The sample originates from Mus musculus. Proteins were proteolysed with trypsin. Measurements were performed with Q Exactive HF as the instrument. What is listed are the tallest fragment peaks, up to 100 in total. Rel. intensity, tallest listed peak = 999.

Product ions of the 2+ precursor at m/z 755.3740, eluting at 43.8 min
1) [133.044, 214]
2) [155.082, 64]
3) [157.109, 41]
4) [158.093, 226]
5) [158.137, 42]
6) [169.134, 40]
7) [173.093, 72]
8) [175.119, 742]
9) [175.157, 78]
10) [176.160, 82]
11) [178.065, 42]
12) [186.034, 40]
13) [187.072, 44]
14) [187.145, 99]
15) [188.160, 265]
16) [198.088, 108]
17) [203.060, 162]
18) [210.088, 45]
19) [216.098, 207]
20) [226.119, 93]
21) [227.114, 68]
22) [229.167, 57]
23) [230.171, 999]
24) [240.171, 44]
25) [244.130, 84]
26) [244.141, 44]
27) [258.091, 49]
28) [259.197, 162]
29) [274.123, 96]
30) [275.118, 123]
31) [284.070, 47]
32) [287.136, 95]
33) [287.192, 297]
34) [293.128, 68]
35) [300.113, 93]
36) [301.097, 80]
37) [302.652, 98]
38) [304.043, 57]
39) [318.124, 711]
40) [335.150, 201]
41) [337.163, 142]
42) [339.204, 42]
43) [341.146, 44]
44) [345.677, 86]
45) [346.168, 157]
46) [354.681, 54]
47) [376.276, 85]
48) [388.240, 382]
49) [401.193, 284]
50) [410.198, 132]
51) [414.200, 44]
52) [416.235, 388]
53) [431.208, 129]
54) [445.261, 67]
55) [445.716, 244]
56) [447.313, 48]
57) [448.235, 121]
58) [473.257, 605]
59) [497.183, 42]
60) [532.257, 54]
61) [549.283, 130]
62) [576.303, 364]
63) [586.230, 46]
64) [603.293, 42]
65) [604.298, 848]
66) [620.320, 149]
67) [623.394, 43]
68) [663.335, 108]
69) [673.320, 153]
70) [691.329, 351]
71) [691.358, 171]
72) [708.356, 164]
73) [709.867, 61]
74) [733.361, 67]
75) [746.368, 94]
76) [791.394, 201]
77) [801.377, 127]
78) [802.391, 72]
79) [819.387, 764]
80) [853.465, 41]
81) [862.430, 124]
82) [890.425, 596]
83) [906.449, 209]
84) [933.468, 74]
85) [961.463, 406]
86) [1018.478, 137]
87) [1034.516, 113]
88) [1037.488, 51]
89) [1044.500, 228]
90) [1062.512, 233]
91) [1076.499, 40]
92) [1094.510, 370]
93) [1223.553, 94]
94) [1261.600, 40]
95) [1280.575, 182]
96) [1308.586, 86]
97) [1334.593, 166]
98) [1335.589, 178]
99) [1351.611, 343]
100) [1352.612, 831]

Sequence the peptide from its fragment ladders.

Precursor m/z = 755.3740, charge = 2+, neutral mass = 1508.733 Da.

y ladder as read from the C-terminus, with water plus a proton (19.018) as the base:
y1 175.119: +156.101 = R
y2 335.150: +160.031 = C(+57.02)
y3 448.235: +113.085 = L/I
y4 549.283: +101.048 = T
y5 620.320: +71.037 = A
y6 691.358: +71.038 = A
y8 906.449: +215.091 = a gap that fits N + T, or Q + S (order open)
y9 1037.488: +131.039 = M
y10 1094.510: +57.022 = G
y11 1223.553: +129.043 = E
How far from the last y ion to MH+? 286.19 = G with the terminal +229.16

b series (read from the N-terminus; start 1.007, a proton):
b1 287.192: +286.185 = G with the terminal +229.16
b2 416.235: +129.043 = E
b3 473.257: +57.022 = G
b4 604.298: +131.041 = M
b5 691.329: +87.031 = S
b6 819.387: +128.058 = Q
b7 890.425: +71.038 = A
b8 961.463: +71.038 = A
b9 1062.512: +101.049 = T
Remaining mass between the last b ion and MH+ - H2O: 429.22 = a gap, not read here

The match is the peptide (tmt)-GEGMSQAATIC(cam)R. Its calculated mass is 1508.728 Da. These steps cannot tell L from I.

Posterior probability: 0.99
Assignments:
cleaved tag	230.17
b4	604.30
b6	819.39
y1	175.12
y2-NH3	318.12
b3	473.26
b7	890.43
b8	961.46
b2	416.24
a2	388.24
y10	1094.51
a4	576.30
b5	691.33
b1	287.19
b9	1062.51
b9-H2O	1044.50
y1-NH3	158.09
immonium C(cam)	133.04
y8	906.45
int. SQ	216.10
y2	335.15
a6	791.39
y6	691.36
a1	259.20
b5-H2O	673.32
y5	620.32
y4	549.28
y3-NH3	431.21
b6-H2O	801.38
a7	862.43
y3	448.24
a9	1034.52
a5	663.34
int. SQ-H2O	198.09
int. IC(cam)	274.12
int. SQA	287.14
precursor-H2O++	746.37
y11	1223.55
int. AAT-H2O	226.12
int. AAT	244.13
a8	933.47
int. AT	173.09
y7-NH3	802.39
a3	445.26
int. AT-H2O	155.08
y4-NH3	532.26
y9	1037.49
int. EG	187.07
y5-NH3	603.29
y1-H2O	157.11
y10-H2O	1076.50